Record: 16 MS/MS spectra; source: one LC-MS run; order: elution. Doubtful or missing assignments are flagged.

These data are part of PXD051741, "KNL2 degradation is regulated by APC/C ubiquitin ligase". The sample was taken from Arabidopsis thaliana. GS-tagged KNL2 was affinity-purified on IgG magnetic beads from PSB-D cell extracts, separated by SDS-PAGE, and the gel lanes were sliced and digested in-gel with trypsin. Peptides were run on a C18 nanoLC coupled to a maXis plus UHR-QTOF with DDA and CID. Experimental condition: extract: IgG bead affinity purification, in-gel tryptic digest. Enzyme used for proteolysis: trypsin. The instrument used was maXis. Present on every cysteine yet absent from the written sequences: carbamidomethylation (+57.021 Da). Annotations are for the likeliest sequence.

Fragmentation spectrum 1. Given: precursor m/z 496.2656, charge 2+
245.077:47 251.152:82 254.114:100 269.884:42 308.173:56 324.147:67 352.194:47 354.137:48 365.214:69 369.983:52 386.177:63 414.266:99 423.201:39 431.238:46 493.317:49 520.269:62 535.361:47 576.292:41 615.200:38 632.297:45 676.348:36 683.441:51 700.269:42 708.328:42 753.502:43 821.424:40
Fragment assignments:
ion	m/z
y6	520.269
y8	708.328
y9	821.424
Peptide call: VALGMASTGGK [85%]
Mods: none | Explained intensity: 10% | Measured neutral mass: 990.517 Da

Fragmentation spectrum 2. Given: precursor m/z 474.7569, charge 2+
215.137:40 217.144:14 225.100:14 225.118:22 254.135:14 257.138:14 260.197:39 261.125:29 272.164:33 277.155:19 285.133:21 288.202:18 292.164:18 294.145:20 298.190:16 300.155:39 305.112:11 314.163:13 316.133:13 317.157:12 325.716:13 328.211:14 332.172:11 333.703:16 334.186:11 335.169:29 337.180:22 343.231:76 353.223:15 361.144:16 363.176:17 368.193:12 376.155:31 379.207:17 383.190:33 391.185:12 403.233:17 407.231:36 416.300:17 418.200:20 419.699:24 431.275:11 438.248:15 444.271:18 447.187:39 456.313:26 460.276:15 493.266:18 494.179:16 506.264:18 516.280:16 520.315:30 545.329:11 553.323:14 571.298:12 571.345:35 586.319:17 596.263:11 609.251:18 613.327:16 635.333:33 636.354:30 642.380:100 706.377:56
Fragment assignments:
ion	m/z
a2	215.137
y2	260.197
y3-64	343.231
y3	407.231
y4-64	456.313
y4	520.315
y5-64	571.345
y5	635.333
y6-64	642.380
y6	706.377
Peptide call: EIADIM(ox)LK [85%]
Mods: oxidation on M6 | Explained intensity: 32% | Measured neutral mass: 947.499 Da

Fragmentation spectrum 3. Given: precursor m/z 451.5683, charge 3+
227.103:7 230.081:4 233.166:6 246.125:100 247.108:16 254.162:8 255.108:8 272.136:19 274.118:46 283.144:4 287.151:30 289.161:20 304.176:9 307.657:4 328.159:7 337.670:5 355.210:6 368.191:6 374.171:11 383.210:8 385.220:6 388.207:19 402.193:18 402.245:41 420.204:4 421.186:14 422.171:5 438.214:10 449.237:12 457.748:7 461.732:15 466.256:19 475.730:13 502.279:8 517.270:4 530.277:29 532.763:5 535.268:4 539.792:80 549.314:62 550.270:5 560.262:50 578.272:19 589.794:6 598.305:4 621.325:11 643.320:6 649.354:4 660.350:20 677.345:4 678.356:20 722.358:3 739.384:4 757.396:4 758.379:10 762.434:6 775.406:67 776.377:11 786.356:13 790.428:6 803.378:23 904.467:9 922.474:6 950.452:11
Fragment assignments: -
Peptide call: none found
Measured neutral mass: 1351.683 Da

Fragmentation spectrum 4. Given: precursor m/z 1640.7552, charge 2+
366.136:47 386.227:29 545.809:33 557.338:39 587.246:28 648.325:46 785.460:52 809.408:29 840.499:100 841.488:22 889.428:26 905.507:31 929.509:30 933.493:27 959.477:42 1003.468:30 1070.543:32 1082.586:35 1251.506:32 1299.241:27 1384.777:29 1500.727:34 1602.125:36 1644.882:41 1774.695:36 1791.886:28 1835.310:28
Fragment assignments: -
Peptide call: unknown
Measured neutral mass: 3279.496 Da

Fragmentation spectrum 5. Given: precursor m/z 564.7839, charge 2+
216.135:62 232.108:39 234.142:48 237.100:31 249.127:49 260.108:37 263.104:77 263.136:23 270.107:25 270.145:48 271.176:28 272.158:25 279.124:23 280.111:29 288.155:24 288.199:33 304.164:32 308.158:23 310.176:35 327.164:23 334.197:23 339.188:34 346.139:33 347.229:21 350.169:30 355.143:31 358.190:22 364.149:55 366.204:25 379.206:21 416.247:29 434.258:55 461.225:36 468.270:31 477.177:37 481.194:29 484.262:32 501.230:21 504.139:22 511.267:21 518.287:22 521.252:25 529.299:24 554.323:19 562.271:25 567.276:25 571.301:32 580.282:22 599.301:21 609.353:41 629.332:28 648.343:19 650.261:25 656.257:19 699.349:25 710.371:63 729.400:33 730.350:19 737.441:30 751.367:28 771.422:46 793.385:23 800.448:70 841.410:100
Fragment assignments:
ion	m/z
y2-18	216.135
y2	234.142
b3-18	270.145
b3	288.155
internal-FES-18	346.139
y3	347.229
internal-FES	364.149
y4-18	416.247
y4	434.258
y6	710.371
y7	841.410
Peptide call: SSLMFESLSK [80%]
Measured neutral mass: 1127.553 Da

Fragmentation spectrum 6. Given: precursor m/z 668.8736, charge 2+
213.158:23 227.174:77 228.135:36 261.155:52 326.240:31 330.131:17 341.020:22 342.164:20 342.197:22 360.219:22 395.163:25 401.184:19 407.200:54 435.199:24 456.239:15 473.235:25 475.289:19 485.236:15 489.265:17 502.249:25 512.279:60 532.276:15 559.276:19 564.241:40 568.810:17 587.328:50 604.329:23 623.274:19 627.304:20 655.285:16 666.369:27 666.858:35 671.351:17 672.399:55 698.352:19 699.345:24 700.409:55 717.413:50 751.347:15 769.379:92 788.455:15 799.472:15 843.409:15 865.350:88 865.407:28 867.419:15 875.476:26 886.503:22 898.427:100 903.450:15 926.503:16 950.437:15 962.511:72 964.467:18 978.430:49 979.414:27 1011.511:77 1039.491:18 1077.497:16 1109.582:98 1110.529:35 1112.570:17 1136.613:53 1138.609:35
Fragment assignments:
ion	m/z
b2	227.174
b3	326.240
internal-AADH	395.163
y4	512.279
y5	627.304
y6	698.352
y7	769.379
y8	898.427
b9	962.511
y9	1011.511
Peptide call: LLVLEAADHLDK [90%]
Mods: none | Explained intensity: 27% | Measured neutral mass: 1335.733 Da

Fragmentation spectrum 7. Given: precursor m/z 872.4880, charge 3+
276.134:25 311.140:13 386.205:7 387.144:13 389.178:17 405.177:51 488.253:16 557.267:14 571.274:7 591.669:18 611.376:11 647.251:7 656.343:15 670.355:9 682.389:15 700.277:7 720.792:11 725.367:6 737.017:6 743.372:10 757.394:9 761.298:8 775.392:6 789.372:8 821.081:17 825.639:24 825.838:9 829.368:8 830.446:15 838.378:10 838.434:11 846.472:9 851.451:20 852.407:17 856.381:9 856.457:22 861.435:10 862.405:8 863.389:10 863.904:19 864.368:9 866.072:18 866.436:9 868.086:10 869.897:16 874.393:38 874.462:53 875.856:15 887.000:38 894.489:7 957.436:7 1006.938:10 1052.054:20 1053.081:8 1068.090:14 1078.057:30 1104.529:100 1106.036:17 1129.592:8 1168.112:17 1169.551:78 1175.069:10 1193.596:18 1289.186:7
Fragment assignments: -
Peptide call: unassigned
Measured neutral mass: 2614.442 Da

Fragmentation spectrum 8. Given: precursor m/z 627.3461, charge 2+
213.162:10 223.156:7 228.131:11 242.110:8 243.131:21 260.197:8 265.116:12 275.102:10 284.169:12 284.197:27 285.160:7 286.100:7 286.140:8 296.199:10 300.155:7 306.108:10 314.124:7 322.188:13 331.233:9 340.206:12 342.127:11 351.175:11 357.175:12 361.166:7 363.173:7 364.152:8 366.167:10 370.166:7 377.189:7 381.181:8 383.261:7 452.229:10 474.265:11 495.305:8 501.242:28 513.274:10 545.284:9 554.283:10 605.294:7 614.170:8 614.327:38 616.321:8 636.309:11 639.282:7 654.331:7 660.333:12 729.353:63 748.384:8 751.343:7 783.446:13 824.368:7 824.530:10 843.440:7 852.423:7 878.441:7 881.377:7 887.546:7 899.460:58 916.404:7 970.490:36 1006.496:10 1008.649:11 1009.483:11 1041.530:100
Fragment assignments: -
Peptide call: unknown
Measured neutral mass: 1252.678 Da

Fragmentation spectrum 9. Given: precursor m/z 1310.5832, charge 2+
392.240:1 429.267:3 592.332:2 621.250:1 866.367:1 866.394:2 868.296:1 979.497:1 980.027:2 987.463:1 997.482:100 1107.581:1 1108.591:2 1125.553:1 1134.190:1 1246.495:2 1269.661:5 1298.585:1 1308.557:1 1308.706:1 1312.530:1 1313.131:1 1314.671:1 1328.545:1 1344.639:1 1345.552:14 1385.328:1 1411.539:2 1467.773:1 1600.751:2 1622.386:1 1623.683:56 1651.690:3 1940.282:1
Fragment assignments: -
Peptide call: unknown
Measured neutral mass: 2619.152 Da

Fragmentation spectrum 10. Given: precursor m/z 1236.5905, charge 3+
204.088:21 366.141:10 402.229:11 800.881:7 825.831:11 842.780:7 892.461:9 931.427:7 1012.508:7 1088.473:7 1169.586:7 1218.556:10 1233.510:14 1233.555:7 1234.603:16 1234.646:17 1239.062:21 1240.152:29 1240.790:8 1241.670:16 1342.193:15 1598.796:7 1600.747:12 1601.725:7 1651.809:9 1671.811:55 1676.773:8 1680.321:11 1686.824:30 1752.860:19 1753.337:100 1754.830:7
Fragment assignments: -
Peptide call: none found
Measured neutral mass: 3706.750 Da

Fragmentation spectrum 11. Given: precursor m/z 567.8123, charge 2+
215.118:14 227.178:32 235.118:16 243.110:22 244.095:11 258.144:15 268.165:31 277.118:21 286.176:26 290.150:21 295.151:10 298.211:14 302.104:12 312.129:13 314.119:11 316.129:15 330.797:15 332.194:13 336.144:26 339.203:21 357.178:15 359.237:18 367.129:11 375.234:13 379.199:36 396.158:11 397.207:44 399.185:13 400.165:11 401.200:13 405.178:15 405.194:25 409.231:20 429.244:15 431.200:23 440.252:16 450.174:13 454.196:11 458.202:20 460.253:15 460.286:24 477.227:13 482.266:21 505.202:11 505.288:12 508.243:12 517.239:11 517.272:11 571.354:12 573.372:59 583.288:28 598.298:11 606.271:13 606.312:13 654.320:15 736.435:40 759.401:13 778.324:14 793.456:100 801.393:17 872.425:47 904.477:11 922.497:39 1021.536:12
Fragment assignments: -
Peptide call: no peptide assigned
Measured neutral mass: 1133.610 Da

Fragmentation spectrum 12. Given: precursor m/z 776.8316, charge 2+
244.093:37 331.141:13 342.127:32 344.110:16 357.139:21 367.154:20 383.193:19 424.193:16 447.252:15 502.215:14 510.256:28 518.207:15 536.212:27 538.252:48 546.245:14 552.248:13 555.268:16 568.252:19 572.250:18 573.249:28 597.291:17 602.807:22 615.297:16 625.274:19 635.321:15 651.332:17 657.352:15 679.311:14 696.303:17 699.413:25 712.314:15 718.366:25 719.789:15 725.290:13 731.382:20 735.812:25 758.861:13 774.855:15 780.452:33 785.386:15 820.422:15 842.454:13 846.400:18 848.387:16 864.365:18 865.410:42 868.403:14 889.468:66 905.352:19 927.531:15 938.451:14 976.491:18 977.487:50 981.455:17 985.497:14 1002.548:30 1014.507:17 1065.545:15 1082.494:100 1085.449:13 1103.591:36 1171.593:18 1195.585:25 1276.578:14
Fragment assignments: -
Peptide call: no reliable match
Measured neutral mass: 1551.649 Da

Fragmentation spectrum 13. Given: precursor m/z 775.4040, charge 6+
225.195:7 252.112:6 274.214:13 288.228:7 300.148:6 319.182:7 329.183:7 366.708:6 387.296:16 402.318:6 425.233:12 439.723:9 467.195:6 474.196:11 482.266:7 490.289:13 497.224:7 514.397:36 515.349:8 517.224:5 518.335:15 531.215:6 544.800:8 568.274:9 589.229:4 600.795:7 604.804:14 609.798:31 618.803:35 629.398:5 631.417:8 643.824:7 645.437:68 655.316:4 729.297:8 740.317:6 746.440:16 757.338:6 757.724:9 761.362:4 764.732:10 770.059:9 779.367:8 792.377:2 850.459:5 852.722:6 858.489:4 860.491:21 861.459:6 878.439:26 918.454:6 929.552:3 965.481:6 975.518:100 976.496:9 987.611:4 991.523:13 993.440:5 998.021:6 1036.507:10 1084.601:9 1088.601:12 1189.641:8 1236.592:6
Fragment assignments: -
Peptide call: unidentified
Measured neutral mass: 4646.380 Da

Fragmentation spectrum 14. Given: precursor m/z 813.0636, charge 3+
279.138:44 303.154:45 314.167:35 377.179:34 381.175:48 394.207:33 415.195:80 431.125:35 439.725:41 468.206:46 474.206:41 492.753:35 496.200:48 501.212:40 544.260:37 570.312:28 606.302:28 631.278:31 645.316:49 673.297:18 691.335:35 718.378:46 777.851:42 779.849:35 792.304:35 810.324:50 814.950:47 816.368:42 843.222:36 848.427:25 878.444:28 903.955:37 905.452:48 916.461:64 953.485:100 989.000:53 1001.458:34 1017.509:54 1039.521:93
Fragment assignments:
ion	m/z
y16^2+	903.955
y8	916.461
y17^2+	953.485
y18^2+	989.000
y9	1017.509
y19^2+	1039.521
Peptide call: ETETAVTDFLDVVTGFELDHAK [90%]
Mods: none | Explained intensity: 24% | Measured neutral mass: 2436.169 Da

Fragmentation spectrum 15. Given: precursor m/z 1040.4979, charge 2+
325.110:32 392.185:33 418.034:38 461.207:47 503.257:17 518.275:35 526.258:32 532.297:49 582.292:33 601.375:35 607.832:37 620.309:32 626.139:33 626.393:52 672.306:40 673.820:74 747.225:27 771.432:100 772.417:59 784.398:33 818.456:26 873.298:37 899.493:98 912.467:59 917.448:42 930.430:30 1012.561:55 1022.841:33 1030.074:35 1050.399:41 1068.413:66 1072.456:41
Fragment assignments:
ion	m/z
y7	771.432
y8	899.493
y9	1012.561
b9-18	1050.399
b9	1068.413
Peptide call: DYVDSMDELLQPLVDEAK [60%]
Measured neutral mass: 2078.981 Da

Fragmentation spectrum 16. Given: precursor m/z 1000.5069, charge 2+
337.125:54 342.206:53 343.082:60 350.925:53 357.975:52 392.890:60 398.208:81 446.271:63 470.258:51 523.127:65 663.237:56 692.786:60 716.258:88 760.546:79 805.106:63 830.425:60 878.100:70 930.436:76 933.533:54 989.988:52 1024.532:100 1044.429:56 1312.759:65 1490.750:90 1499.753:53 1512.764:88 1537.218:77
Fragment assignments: -
Peptide call: unknown
Measured neutral mass: 1998.999 Da